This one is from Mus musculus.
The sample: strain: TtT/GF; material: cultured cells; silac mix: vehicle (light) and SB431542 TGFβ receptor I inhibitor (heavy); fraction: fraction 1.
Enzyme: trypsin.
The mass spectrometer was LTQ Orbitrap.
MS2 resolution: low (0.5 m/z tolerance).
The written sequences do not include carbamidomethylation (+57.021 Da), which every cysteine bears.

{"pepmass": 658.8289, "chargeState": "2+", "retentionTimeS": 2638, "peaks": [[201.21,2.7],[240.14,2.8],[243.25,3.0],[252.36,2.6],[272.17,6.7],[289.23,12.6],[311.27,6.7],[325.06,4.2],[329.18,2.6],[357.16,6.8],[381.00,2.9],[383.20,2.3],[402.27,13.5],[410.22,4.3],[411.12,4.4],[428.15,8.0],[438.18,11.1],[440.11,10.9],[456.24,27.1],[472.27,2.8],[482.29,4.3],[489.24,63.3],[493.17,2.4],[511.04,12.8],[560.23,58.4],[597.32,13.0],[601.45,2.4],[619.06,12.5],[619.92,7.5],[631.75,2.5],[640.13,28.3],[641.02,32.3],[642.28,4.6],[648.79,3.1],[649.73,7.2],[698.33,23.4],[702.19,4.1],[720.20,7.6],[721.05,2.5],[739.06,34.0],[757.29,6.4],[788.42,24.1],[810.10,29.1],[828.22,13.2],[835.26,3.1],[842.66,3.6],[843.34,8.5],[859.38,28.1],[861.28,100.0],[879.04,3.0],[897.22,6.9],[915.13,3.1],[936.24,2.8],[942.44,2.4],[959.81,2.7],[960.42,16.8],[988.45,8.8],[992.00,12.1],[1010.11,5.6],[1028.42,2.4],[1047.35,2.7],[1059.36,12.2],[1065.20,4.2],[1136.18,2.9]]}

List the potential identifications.
1. GGELVYTDTEAR[Label:13C(6)], probability 99%

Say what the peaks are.
329.18 → a4
357.16 → b4
428.15 → a5
438.18 → b5-H2O
456.24 → b5
482.29 → y4
597.32 → y5
698.33 → y6
720.20 → b7
721.05 → b7 M+1
835.26 → b8
843.34 → y7-H2O
861.28 → y7
942.44 → y8-H2O
960.42 → y8
1047.35 → b10-H2O

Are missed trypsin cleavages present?
The peptide contains none.

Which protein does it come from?
Plectin (Plec, Q9QXS1), residues 3035 to 3046.